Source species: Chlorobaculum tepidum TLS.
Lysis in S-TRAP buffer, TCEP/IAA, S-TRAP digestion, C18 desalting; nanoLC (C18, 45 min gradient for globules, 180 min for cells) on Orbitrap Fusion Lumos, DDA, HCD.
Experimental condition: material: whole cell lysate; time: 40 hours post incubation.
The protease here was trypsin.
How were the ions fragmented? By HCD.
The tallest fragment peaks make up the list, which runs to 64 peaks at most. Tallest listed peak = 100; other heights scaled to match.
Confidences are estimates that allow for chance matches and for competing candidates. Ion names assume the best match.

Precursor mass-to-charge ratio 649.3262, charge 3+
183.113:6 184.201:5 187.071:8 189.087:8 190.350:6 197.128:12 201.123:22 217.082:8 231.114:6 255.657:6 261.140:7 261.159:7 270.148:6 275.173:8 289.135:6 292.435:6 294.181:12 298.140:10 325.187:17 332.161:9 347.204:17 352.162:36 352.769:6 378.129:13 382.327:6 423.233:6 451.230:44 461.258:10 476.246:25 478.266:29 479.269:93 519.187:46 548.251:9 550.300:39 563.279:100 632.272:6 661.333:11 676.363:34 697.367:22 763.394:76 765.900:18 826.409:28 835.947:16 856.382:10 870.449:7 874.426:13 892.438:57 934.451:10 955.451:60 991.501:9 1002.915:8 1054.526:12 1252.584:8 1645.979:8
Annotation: 183.113 [int SL-18]; 189.087 [int ES-28]; 201.123 [int SL]; 217.082 [int ES]; 347.204 [y3]; 352.162 [b3]; 423.233 [a4]; 451.230 [b4]; 476.246 [y4]; 550.300 [b5]; 563.279 [y5]; 676.363 [y6]; 697.367 [b6]; 763.394 [y7]; 826.409 [b7]; 874.426 [y8-18]; 892.438 [y8]; 955.451 [b8]; 991.501 [y9]; 1054.526 [b9]; 1252.584 [b11-18]
Potential peptides:
1) VDHVVFEEVESLSETAR (0.90)
Modified residues: none | Error: +7.1 ppm | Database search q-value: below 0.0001 | Protein match: Deoxyuridine 5'-triphosphate nucleotidohydrolase (dut, O68992) | Measured neutral mass: 1944.957 Da